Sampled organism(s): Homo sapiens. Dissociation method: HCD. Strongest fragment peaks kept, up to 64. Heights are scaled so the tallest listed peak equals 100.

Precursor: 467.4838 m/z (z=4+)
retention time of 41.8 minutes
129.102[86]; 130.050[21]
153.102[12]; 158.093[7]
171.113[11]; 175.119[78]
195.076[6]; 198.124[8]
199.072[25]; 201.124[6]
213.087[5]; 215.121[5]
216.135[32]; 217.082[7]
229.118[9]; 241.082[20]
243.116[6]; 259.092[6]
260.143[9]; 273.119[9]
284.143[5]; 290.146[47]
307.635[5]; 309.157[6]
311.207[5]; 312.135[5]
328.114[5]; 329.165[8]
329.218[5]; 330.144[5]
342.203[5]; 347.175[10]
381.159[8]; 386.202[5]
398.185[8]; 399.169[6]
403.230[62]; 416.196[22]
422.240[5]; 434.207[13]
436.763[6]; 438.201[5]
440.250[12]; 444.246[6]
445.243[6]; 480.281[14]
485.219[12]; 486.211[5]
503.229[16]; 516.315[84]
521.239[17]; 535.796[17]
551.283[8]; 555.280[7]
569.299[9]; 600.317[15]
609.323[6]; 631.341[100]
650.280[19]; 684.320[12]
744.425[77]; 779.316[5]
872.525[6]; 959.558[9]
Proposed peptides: {"KMSSSEEESKIDLLDR": 0.99}
Chemical formula: C76H131N21O31S
Calculated monoisotopic mass: 1865.9041 Da
Precursor error: +1.1 ppm
Explained intensity: 74%
Backbone bonds with an ion: 13 of 15
Source protein: Tyrosine--tRNA ligase, cytoplasmic (YARS1, P54577)
Position in protein: 222-237
Organism: Homo sapiens
Measured neutral mass: 1865.906 Da
Stretches of unproven order: K1-M2
Interpreted peaks:
- 631.341: y5
- 516.315: y4
- 175.119: y1
- 744.425: y6
- 403.230: y3
- 290.146: y2
- 216.135: internal SK
- 199.072: internal SE-H2O
- 416.196: b4-H2O
- 241.082: internal EE-H2O
- 650.280: b6
- 535.796: y9-H2O++
- 521.239: b5
- 503.229: b5-H2O
- 600.317: y10-H2O++
- 480.281: y8++
- 434.207: b4
- 347.175: b3
- 260.143: b2
- 229.118: internal ID
- 273.119: y2-NH3
- 959.558: y8
- 198.124: internal SK-H2O
- 329.165: b3-H2O
- 381.159: b7-H2O++
- 158.093: y1-NH3
- 217.082: internal SE
- 243.116: b2-NH3
- 259.092: internal EE
- 201.124: internal ID-CO
- 872.525: y7
- 609.323: y10++
- 444.246: internal SKID
- 436.763: y7++
- 329.218: internal SKI
- 311.207: internal SKI-H2O
- 386.202: y3-NH3
- 342.203: internal IDL